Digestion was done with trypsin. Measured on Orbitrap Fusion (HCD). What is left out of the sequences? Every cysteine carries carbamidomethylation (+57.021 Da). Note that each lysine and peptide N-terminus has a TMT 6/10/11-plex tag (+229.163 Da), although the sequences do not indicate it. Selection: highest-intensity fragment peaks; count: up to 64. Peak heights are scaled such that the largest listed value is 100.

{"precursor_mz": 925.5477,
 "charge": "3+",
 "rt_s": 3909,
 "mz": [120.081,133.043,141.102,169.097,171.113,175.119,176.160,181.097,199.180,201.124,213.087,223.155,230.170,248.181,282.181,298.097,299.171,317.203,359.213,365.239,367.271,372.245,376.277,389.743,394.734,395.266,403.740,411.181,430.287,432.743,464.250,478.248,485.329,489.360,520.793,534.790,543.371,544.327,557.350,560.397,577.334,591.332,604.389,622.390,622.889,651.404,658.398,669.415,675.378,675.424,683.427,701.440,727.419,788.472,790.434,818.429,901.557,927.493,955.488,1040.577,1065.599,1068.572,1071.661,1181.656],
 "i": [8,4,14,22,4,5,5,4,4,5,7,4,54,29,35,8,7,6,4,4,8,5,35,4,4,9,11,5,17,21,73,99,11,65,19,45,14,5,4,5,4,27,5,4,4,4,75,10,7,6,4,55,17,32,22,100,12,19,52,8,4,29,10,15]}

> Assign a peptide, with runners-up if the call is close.
SLLDCHIIPALLQGLLSPDLK
Posterior probability: 99%

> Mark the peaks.
133.04	immonium C(cam)
141.10	int PA-28
169.10	int PA
171.11	int GL
201.12	int LS
213.09	int PD
230.17	cleaved tag
282.18	int IPA
298.10	int CH
299.17	int LQG
317.20	b1
376.28	y1
395.27	int IIPA
411.18	int CHI
430.29	b2
478.25	b6^2
489.36	y2
534.79	b7^2
543.37	b3
591.33	b8^2
604.39	y3
658.40	b4
675.38	b10^2
683.43	y4-18
701.44	y4
788.47	y5
790.43	a5
818.43	b5
901.56	y6
927.49	a6
955.49	b6
1040.58	a7
1068.57	b7
1071.66	y8
1181.66	b8

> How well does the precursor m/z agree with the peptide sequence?
A theoretical m/z of 925.5467 puts the error at +1.1 ppm.